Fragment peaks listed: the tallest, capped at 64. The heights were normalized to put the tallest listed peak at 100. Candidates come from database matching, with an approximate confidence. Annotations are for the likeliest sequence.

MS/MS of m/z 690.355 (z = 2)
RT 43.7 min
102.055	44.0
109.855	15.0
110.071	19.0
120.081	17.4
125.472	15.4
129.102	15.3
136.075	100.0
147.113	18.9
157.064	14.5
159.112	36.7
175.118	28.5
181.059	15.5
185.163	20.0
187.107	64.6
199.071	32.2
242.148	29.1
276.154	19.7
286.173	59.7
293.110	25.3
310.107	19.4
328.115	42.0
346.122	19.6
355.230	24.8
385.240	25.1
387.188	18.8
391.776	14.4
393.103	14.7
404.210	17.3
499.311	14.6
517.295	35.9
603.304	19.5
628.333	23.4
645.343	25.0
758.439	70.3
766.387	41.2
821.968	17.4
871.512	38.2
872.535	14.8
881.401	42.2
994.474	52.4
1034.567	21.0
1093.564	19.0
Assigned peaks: 147.113 -> y1 +K; 276.154 -> y2 +E; 404.210 -> y3 +Q; 517.295 -> y4 +L; 645.343 -> y5 +Q; 758.439 -> y6 +L; 871.512 -> y7 +L; 1034.567 -> y8 +Y; 346.122 -> b3 +ESE; 129.102 -> y1-H2O; 387.188 -> y3-NH3; 628.333 -> y5-NH3; 199.071 -> b2-H2O; 328.115 -> b3-H2O; 102.055 -> a1; 355.230 -> internal-LLQ; 136.075 -> imm(Y)
First choice: ESEYLLQLQEK (near certain)
Calculated mass: 1378.6980 Da
Bonds covered: 8 of 10
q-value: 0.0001
Source protein: Small ribosomal subunit protein uS4 (rpsD, P9WH35)
Residues: 43-53
Taxon: Mycobacterium tuberculosis
Precursor neutral mass: 1378.695 Da

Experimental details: Sample organism: Mycobacterium tuberculosis. Conditions of this sample: material: cells; medium: Middlebrook 7H9 with OADC; extract: whole-cell lysate, in-gel trypsin digest. The digest was prepared with trypsin. The instrument used was Q Exactive.